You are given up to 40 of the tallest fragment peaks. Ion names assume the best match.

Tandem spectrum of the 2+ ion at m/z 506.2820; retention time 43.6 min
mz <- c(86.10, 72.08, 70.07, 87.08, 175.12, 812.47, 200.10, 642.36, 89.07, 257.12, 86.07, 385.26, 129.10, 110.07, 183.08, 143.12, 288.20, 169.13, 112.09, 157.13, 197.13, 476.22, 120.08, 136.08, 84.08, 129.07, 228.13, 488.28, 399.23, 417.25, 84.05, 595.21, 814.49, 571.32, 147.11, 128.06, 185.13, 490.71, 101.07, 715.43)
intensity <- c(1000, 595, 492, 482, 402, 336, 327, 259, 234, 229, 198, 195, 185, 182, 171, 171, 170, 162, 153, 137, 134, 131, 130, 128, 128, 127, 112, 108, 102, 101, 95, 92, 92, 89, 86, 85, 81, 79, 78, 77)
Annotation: y1 +R = 175.12 | y3 +LP = 385.26 | y5 +AD = 571.32 | y6 +A = 642.36 | y8 +GI = 812.47 | b2 +AQ = 200.10 | b3 +G = 257.12 | b2-NH3 = 183.08 | IA-CO internal = 157.13 | IA internal = 185.13 | imm P = 70.07 | imm Q-NH3 = 84.05 | imm L/I = 86.10 | imm Q = 101.07 | imm R-NH3 = 112.09
Sequence: AQGIAADLPR
Chance of being right: 0.99
Modified residues: none; Elemental formula: C43H74N14O14; Taxon: Paracoccus denitrificans; Measured neutral mass: 1010.549 Da; Residues the ladder does not order: A1-Q2, A6-D7, L8-P9

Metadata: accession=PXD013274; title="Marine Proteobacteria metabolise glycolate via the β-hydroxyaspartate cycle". Origin (species): Paracoccus denitrificans PD1222. The proteins underwent trypsin digestion. Which instrument? Q Exactive.